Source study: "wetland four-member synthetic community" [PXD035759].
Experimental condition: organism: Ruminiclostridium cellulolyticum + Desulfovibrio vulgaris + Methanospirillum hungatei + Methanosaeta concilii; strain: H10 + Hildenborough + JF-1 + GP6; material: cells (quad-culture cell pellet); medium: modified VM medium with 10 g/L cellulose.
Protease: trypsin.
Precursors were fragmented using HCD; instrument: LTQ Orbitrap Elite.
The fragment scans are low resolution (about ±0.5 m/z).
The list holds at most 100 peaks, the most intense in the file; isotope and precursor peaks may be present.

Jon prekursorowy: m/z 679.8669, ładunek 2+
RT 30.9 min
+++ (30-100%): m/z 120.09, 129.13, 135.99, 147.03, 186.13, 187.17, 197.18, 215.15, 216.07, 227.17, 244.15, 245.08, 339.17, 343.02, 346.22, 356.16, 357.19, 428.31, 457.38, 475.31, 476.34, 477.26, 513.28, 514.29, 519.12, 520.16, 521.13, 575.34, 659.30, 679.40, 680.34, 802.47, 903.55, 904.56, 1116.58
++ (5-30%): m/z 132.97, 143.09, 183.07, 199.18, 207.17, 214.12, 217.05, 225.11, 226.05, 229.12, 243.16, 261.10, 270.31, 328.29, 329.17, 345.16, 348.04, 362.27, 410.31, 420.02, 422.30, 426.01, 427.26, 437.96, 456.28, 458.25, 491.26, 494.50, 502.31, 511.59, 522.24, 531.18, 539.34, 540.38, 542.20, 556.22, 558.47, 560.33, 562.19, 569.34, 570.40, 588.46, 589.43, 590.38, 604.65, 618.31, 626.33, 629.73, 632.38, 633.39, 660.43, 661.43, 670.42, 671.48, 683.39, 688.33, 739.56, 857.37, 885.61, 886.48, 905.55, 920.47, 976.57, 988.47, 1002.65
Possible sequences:
* EINVTNIVNTNK - 99%
Chemical formula: C57H99N17O21 | Backbone bonds with an ion: 10 of 11 | Order not shown by the fragments: E1-I2
Ion assignments: 129.13 [y(1)-H2O], 147.03 [y(1)], 215.15 [a(2)], 225.11 [b(2)-H2O], 243.16 [b(2)], 261.10 [y(2)], 329.17 [a(3)], 339.17 [b(3)-H2O], 357.19 [b(3)], 362.27 [y(3)], 428.31 [a(4)], 456.28 [b(4)], 476.34 [y(4)], 539.34 [b(5)-H2O], 575.34 [y(5)], 670.42 [y(6)-H2O], 688.33 [y(6)], 802.47 [y(7)], 886.48 [y(8)-NH3], 903.55 [y(8)], 904.56 [y(8) iso1], 1002.65 [y(9)], 1116.58 [y(10)]